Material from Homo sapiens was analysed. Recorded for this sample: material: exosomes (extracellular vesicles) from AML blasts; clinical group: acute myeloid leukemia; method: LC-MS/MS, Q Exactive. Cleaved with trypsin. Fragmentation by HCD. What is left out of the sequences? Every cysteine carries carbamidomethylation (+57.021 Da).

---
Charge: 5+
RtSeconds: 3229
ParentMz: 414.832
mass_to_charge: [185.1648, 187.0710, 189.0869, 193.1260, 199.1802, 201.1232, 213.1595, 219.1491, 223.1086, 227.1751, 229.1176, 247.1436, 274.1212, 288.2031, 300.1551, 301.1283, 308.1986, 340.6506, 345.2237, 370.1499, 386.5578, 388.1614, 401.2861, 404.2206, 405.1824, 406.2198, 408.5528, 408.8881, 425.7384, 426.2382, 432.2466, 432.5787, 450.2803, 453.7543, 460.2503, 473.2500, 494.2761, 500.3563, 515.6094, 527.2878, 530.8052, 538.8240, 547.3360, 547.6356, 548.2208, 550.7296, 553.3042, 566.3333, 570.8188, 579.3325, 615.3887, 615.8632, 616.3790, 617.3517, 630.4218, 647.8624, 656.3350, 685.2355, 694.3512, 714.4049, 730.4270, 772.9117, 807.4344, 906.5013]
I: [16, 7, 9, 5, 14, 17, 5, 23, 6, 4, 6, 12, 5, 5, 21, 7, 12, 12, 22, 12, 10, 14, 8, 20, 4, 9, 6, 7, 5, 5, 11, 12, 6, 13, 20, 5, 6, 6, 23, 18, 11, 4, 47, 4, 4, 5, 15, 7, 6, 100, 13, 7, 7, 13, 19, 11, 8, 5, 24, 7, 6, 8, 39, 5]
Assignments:
579.3325 y9++
547.3360 y9-CH4SO++
515.6094 y12+++
300.1551 b3
553.3042 y13+++
388.1614 SYH internal
370.1499 SYH-H2O internal
432.5787 y10+++ isotope
308.1986 PPI internal
647.8624 y10++
432.2466 y10+++
530.8052 y8++
386.5578 y9+++
772.9117 y12++
615.8632 y10-CH4SO++
187.0710 b2
570.8188 y9-NH3++
426.2382 y6++ isotope
425.7384 y6++
Assignment: ADLILSYHPPIFRPM[Oxidation]KR
Confidence: near certain
Lower-ranked matches: none in contention
Calculated mass: 2069.1244 Da
Backbone bonds with an ion: 8 of 16
Taxon: Homo sapiens
Precursor neutral mass: 2069.124 Da
Stretches of unproven order: A1-D2, S6-Y7, P10-I11, F12-R17